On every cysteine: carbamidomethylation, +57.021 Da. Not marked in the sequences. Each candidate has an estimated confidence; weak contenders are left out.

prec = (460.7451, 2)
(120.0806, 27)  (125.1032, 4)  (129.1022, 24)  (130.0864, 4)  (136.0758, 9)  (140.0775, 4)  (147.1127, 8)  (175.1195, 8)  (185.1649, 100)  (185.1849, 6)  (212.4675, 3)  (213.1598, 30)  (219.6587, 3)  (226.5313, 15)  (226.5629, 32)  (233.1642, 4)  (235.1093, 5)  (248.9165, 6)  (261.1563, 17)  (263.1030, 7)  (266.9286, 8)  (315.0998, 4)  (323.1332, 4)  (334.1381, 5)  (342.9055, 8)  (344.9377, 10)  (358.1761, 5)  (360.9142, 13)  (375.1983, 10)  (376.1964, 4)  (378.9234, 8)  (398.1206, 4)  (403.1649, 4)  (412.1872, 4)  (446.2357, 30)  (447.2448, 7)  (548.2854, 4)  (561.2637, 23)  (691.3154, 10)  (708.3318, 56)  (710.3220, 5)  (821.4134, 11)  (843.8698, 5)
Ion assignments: immonium F (120.08); y1-H2O (129.10); y1-NH3 (130.09); y1 (147.11); a2 (185.16); b2 (213.16); internal FD-CO (235.11); y2 (261.16); internal FD (263.10); internal FDA (334.14); y3-NH3 (358.18); y3 (375.20); y4 (446.24); y5 (561.26); y6 (708.33); y7 (821.41)
Assignment: VLFDANNK (0.99)
PTMs: none; Formula: C41H65N11O13; Precursor mass error: -0.7 ppm; Share of listed intensity explained: 65%; Cleavages seen: 7 of 7

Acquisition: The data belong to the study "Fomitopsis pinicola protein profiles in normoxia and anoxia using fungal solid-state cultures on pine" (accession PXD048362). Biological source: Fomitopsis pinicola. Digestion: trypsin. Instrument for these spectra: Orbitrap Exploris 480.